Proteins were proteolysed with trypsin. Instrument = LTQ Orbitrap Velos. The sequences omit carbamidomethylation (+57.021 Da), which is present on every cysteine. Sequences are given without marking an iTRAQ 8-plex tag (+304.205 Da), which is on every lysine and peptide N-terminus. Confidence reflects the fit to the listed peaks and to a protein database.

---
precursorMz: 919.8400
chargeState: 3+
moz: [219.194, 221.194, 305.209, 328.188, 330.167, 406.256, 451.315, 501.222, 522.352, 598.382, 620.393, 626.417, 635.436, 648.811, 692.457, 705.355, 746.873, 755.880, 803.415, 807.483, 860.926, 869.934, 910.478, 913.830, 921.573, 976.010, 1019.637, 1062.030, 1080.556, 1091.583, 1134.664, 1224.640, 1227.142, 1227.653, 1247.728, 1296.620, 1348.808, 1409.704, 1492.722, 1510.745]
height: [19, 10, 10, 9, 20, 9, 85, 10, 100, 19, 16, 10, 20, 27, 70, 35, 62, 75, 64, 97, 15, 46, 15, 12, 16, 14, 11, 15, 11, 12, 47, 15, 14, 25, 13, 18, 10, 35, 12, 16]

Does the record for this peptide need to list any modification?
No, nothing to report.

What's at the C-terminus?
K, lysine.

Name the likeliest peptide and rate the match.
TTLSNSGDTDLTIDVLDGLAK (almost certain)

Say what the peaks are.
305.209 [whole tag] | 330.167 [internal TDL] | 406.256 [b1] | 451.315 [y1] | 522.352 [y2] | 620.393 [b3] | 635.436 [y3] | 692.457 [y4] | 807.483 [y5] | 913.830 [prec-H2O+++] | 1019.637 [y7] | 1080.556 [b8] | 1134.664 [y8] | 1247.728 [y9] | 1296.620 [b10] | 1348.808 [y10] | 1409.704 [b11] | 1492.722 [b12-H2O] | 1510.745 [b12]

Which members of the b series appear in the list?
b1, b3, b8, b10, b11 and b12.

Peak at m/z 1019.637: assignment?
m/z 1019.637 = y7; the last 7 residues (VLDGLAK), charge 1+.